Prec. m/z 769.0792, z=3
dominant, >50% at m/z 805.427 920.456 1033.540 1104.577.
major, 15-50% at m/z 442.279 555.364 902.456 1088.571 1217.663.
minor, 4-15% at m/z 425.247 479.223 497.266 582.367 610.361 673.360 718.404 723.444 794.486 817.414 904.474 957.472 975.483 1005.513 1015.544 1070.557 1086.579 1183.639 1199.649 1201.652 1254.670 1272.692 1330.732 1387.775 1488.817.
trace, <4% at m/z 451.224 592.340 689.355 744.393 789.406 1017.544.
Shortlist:
* SVYEPLQTGLIAIDSM[+31.9898]IPIGR, probability 0.90
Calculated monoisotopic mass: 2304.2035 Da
Precursor error: +5.3 ppm
Share of listed intensity explained: 81%
Backbone bonds with an ion: 11 of 20
Neutral mass: 2304.216 Da
Residues whose order the peaks leave open: S1-L6, S15-M16, P18-R21
Fragment assignments:
442.279: y4
555.364: y5
610.361: internal PLQTGL
689.355: b6
805.427: y7
817.414: b7
920.456: y8
957.472: b9-H2O
975.483: b9
1033.540: y9
1070.557: b10-H2O
1088.571: b10
1104.577: y10
1183.639: b11-H2O
1199.649: y11-H2O
1201.652: b11
1217.663: y11
1254.670: b12-H2O
1272.692: b12
1387.775: y13
1488.817: y14

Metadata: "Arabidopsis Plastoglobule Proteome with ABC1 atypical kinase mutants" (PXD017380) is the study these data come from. The sample under study is from Arabidopsis thaliana. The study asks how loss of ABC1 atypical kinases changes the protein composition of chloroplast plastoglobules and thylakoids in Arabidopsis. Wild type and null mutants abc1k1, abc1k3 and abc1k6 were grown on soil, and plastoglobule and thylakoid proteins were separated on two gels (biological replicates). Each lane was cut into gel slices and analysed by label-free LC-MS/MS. Sample details: strain: Col-0; time: 2.5 weeks growth; medium: soil, 16 hour photoperiod. Proteins were subjected to digestion with trypsin. Measurements were performed with Q Exactive as the instrument.